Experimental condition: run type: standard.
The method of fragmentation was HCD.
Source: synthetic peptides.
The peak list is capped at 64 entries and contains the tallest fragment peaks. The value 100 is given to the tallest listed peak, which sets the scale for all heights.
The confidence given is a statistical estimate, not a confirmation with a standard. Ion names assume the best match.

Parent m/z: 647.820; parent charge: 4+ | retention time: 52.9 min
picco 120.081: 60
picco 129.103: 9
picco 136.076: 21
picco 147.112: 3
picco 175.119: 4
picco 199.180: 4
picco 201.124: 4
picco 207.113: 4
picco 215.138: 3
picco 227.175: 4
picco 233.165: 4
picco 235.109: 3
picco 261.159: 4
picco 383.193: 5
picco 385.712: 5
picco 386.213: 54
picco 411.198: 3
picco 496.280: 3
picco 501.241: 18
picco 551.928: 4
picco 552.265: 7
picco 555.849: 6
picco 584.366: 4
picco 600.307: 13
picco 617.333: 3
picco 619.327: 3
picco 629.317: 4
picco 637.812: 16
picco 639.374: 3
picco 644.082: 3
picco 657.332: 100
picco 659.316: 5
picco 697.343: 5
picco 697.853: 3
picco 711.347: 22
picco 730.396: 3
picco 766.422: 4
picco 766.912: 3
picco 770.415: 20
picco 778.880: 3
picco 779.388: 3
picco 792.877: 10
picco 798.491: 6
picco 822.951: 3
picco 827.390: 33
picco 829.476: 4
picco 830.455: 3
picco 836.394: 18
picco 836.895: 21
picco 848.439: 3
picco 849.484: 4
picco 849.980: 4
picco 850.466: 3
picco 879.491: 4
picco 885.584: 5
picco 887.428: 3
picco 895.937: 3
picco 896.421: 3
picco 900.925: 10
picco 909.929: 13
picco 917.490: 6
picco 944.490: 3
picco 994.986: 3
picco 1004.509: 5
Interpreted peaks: 175.119 y(1) +R, 386.213 y(3) +PN, 501.241 y(4) +D, 600.307 y(5) +V, 657.332 y(6) +G, 770.415 y(7) +L, 385.712 y(7)²⁺, 917.490 y(8) +F, 1004.509 y(9) +S, 730.396 b(6), 829.476 b(7) +V, 944.490 b(8) +D, 637.812 b(12)²⁺, 711.347 b(13)²⁺ +F, 792.877 b(14)²⁺ +Y, 836.394 b(15)²⁺ +S, 909.929 b(16)²⁺ +F, 994.986 b(18)²⁺ +LG, 827.390 b(15)-H2O²⁺, 900.925 b(16)-H2O²⁺, 207.113 internal-SF-CO, 233.165 internal-FL-CO, 235.109 internal-SF, 261.159 internal-FL, 120.081 immonium F, 136.076 immonium Y, 836.895 b(15)²⁺ isotope
Possible sequences:
#1 GFKHFLVDASGDFYSFLGVDPNR, secure
PTMs: none; Molecular formula: C121H170N30O34; Calculated mass: 2587.2496 Da; Bond coverage: 13 of 22; Precursor neutral mass: 2587.251 Da; Order not fixed by the main ion series: G1-L6, A9-D12, P21-N22